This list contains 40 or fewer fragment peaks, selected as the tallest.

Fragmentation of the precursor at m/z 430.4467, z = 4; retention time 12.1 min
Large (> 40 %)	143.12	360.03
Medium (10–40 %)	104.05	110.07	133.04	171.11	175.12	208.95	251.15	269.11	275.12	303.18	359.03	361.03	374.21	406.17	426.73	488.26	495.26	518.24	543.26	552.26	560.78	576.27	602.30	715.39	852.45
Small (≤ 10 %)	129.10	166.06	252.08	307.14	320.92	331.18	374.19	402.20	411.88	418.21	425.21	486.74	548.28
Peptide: IHSGEKPYEC[Carbamidomethyl]PNC[Carbamidomethyl]K [tentative]
Neutral mass: 1717.758 Da
Labelled peaks:
110.07 H immonium
129.10 y(1)-H2O
133.04 C(cam) immonium
251.15 b(2)
307.14 y(2)
518.24 y(4)
Apparently also in the isolation window: GLMHHLNNAQR, 3+, precursor 430.89. Ions: b(2) 171.11, y(1) 175.12, y(2) 303.18, y(3) 374.21, y(4) 488.26, b(5) 576.27, y(5) 602.30, y(6) 715.39, y(7) 852.45

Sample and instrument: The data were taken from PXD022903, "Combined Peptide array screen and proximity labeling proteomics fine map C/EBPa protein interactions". The sample was obtained from Homo sapiens. Experimental condition: strain: NB4; material: cells; extract: neutravidin pulldown of biotinylated proteins; method: BioID, label-free DDA, Q Exactive HF-X. Digestion of the proteins employed trypsin. Peptide fragmentation: HCD.